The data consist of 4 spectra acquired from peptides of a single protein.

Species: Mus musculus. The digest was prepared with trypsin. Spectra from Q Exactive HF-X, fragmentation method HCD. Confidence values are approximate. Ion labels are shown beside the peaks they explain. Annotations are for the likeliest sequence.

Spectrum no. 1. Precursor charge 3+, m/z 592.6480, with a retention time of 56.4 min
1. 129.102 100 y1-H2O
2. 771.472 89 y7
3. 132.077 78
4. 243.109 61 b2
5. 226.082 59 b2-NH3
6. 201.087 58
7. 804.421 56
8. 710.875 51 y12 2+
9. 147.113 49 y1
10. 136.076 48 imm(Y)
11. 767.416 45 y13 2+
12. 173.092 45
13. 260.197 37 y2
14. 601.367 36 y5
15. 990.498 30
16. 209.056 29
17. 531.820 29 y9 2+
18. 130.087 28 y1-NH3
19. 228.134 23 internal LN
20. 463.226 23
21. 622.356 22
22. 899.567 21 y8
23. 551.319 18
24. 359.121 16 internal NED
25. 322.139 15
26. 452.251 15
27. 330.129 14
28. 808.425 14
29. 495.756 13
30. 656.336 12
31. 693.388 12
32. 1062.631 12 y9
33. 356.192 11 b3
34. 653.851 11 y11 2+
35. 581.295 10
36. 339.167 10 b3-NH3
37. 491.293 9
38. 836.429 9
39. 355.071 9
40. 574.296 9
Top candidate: NQLNEDYKAVNNLLK
Confidence: 99%
Not ruled out: none

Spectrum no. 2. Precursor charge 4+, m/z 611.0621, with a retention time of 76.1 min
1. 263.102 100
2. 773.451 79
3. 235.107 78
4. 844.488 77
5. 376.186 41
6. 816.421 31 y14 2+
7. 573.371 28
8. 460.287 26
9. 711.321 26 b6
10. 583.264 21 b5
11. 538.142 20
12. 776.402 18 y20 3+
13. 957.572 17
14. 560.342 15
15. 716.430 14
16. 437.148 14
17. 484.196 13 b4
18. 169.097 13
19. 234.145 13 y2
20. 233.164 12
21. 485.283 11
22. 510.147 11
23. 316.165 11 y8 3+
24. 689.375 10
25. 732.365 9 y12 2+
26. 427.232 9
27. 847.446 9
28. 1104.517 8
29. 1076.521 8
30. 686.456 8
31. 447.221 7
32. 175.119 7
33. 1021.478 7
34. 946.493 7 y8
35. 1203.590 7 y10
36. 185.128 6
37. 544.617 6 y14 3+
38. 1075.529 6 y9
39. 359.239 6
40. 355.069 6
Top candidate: NHTMVQVPAFLQELVDRDNSK
Confidence: 99%
Not ruled out: none
Probable co-eluting peptide: DFLAGGVAAAISK/2 at m/z 610.34, with b2 263.10, b3 376.19, b4 447.22, y6 560.34, y8 716.43, y9 773.45, y10 844.49, y11 957.57

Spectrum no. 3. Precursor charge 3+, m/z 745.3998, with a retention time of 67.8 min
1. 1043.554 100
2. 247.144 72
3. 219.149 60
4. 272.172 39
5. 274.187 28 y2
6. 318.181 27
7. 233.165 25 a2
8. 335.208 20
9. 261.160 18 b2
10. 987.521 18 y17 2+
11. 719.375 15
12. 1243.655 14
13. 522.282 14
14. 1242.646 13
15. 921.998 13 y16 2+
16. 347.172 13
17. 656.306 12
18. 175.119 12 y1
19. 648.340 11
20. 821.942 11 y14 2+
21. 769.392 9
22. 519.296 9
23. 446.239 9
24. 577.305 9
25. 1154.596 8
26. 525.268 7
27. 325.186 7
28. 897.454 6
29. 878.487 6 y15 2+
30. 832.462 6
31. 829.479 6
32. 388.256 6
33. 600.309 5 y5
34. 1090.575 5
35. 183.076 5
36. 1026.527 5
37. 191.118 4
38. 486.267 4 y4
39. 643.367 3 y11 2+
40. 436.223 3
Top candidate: LFMSLLEDTLSKQKNPDVR
Confidence: 99%
Not ruled out: none
Probable co-eluting peptide: VFAQPNLAEMIQK/2 at m/z 744.90, with b2 247.14, b3 318.18, y3 388.26, b4 446.24, y4 519.30, y5 648.34, y6 719.38, y7 832.46, y9 1043.55, y11 1242.65

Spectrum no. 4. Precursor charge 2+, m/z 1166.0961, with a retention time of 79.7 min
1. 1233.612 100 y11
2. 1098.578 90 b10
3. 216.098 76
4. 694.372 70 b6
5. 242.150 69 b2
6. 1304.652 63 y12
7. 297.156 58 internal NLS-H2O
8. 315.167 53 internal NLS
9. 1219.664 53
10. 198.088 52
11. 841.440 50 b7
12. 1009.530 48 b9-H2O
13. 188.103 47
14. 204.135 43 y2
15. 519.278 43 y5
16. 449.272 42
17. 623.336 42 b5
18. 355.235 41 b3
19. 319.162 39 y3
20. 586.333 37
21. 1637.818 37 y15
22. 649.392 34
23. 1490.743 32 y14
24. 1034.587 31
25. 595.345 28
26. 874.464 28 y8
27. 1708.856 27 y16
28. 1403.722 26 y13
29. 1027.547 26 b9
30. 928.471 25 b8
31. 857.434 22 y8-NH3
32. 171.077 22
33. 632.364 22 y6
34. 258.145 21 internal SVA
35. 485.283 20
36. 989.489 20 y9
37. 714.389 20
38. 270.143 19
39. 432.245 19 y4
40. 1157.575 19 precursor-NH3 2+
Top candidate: IQIMHAFSVAPFDQNLSIDGK
Confidence: 99%
Not ruled out: none

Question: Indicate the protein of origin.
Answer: Ubiquitin carboxyl-terminal hydrolase 48 (Usp48, Q3V0C5).

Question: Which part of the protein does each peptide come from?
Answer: LFMSLLEDTLSKQKNPDVR (188-206), NHTMVQVPAFLQELVDRDNSK (425-445), NQLNEDYKAVNNLLK (568-582), IQIMHAFSVAPFDQNLSIDGK (977-997).

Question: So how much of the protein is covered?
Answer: In residues: 76 of 1052, or 7%.